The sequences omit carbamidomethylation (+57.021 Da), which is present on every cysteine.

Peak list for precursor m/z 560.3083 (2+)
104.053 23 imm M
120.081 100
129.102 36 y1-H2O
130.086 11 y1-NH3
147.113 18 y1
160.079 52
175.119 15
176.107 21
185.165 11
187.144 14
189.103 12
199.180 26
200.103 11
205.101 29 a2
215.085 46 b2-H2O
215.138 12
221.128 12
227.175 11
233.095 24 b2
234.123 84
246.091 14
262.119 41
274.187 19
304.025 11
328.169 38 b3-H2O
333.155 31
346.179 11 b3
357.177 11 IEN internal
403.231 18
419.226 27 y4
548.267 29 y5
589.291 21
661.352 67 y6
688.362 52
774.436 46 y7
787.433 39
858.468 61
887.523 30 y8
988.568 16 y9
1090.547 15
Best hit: MTLIIENASK (0.99)
Modified residues: none
Chemical formula: C48H86N12O16S
Mass error: +1.3 ppm
Bond coverage: 7 of 9
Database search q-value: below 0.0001
Source protein: Uncharacterized protein (HCBAA847_1927, A0AAI8MP75)
Organism: Helicobacter cinaedi
Order taken from the database: N7-S9

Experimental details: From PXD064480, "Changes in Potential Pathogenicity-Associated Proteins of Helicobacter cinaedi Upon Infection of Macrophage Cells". In terms of species, the sample is from Helicobacter cinaedi CCUG 18818 = ATCC BAA-847. Enzyme used for proteolysis: trypsin. Recorded on Q Exactive HF.